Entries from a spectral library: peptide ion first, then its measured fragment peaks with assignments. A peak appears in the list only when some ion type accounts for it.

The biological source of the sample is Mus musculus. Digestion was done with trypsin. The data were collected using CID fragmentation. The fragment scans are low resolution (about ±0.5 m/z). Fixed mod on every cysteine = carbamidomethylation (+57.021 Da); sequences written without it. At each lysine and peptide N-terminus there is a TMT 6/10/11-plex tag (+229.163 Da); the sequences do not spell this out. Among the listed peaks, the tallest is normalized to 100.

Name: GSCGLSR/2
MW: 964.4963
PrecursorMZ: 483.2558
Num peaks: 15
175.11 23 y(1)
287.08 3 b(1)
374.22 4 b(2)
432.09 4 y(4)
474.34 100 prec-H2O²⁺
533.98 6 b(3)
591.09 29 b(4)
676.15 14 a(5)
679.07 6 y(6)
704.12 57 b(5)
705.12 7 b(5) M+1
763.24 6 a(6)
773.09 3 b(6)-H2O
791.05 49 b(6)
792.12 12 b(6) M+1
Estimated confidence: 0.95

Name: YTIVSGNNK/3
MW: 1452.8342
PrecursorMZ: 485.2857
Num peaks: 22
302.78 9 y(3)²⁺
331.30 10 y(4)²⁺
353.75 9 b(4)²⁺
374.75 25 y(5)²⁺
376.21 13 y(1)
397.30 12 b(5)²⁺
416.78 12 b(6)-H2O²⁺
473.75 39 b(7)-H2O²⁺
479.49 100 prec-H2O³⁺
490.22 9 y(2)
491.28 1 y(2) M+1
539.83 18 b(8)²⁺
604.23 4 y(3)
607.12 9 b(3)
608.24 2 b(3) M+1
706.20 25 b(4)
707.19 6 b(4) M+1
731.20 3 y(5)-NH3
793.19 8 b(5)
794.19 2 b(5) M+1
850.18 5 b(6)
851.27 2 b(6) M+1
Estimated confidence: 0.99

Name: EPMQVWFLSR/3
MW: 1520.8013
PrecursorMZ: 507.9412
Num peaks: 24
159.10 12 imm W
175.07 3 y(1)
262.18 23 y(2)
354.83 56 y(5)²⁺
375.21 35 y(3)
404.34 32 y(6)²⁺
407.75 100 b(5)²⁺
456.19 7 b(2)
468.35 13 y(7)²⁺
500.72 67 b(6)²⁺
522.19 72 y(4)
523.09 17 y(4) M+1
574.39 66 b(7)²⁺
587.26 19 b(3)
630.88 56 b(8)²⁺
674.41 21 b(9)²⁺
708.13 78 y(5)
709.15 16 y(5) M+1
715.14 46 b(4)
716.12 10 b(4) M+1
807.26 27 y(6)
808.28 7 y(6) M+1
814.21 56 b(5)
815.41 12 b(5) M+1
Estimated confidence: 0.99

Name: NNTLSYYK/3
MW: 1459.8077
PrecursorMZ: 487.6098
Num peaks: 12
336.66 23 b(4)²⁺
371.17 6 b(5)-H2O²⁺
376.19 46 y(1)
377.14 11 y(1) M+1
380.27 13 b(5)²⁺
395.29 25 y(4)²⁺
461.76 30 b(6)²⁺
481.99 100 prec-H2O³⁺
539.13 31 y(2)
543.19 33 b(7)²⁺
672.24 10 b(4)
789.38 10 y(4)
Estimated confidence: 0.95

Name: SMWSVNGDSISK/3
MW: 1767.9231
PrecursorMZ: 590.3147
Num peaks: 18
376.23 30 y(1)
377.24 3 y(1) M+1
463.22 76 y(2)
464.18 9 y(2) M+1
475.21 2 y(7)²⁺
544.58 2 b(8)-H2O²⁺
553.70 6 b(8)²⁺
576.19 7 y(3)
577.16 1 y(3) M+1
584.22 24 prec-H2O³⁺
597.29 9 b(9)²⁺
634.11 3 b(3)
644.75 100 b(10)-H2O²⁺
653.73 54 b(10)²⁺
663.17 2 y(4)
697.32 37 b(11)²⁺
820.12 4 b(5)
1175.32 2 b(9)-H2O
Estimated confidence: 0.99